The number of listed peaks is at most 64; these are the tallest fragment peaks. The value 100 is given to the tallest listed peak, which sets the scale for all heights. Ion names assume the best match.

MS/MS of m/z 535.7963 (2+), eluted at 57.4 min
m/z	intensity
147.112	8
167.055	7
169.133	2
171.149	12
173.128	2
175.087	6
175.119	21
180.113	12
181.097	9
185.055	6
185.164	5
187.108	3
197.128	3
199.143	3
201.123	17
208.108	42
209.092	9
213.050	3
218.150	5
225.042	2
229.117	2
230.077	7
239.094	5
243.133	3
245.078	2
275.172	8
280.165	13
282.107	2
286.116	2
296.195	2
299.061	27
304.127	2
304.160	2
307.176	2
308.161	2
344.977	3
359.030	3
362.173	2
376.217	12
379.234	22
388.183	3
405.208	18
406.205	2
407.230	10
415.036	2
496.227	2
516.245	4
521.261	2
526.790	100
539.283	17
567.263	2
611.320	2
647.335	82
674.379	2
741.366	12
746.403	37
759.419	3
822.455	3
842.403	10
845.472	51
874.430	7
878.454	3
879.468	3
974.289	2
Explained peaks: 169.13 internal-PV-28, 171.15 internal-VV-28, 175.12 y1, 197.13 internal-PV, 199.14 internal-VV, 208.11 b2-18, 209.09 b2-17, 243.13 internal-IE, 296.20 internal-PVV, 304.16 y2, 307.18 b3-18, 308.16 b3-17, 388.18 y3-17, 405.21 y3, 407.23 b4-17, 516.25 y4-18, 526.79 prec-18(2+), 647.34 y5, 746.40 y6, 845.47 y7, 878.45 b8-18
Suggested sequence: QPVVIETER
Probability: 0.99
Modified residues: none
Chemical formula: C46H79N13O16
Error: +1.2 ppm
Explained intensity: 60%
Cleavages seen: 6 of 8
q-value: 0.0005
Precursor neutral mass: 1069.578 Da
Order not shown by the fragments: Q1-P2, I5-E6

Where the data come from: Recorded for this sample: organism: Bdellovibrio bacteriovorus; material: cells; extract: whole cell extract; method: Q Exactive, HCD, 120 min gradient. Digestion of the proteins employed trypsin. Peptides were fragmented with HCD.